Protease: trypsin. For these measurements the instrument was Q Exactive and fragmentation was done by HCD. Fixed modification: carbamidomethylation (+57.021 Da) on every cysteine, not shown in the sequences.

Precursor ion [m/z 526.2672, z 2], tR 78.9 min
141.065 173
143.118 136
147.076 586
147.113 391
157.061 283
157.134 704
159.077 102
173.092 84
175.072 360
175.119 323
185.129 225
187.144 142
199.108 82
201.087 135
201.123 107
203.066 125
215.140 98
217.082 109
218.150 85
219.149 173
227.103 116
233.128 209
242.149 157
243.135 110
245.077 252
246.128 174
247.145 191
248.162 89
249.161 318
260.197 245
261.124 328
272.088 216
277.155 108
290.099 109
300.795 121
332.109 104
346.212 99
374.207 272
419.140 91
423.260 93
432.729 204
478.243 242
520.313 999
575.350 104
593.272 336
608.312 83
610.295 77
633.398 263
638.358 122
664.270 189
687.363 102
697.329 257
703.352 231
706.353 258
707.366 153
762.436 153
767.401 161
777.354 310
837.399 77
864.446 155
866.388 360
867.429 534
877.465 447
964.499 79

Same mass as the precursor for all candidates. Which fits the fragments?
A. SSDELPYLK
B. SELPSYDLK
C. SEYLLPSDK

Select A (SSDELPYLK). b and y ions with a match: 11 for A, 4 for B and 3 for C.

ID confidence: very strong, 99%
Peak assignments:
y4: 520.313
a2: 147.076
y7: 877.465
y1: 147.113
b2: 175.072
b2-H2O: 157.061
internal-LPY: 374.207
y5: 633.398
y2: 260.197
b3-H2O: 272.088
y6: 762.436
b3: 290.099
internal-SDE: 332.109
y3: 423.260
b4: 419.140
y8: 964.499
Probable second peptide in the scan: ALGLSNFSSR (2+), giving y1 175.119, b2 185.129, b3 242.149, y5 610.295, y6 697.329, y8 867.429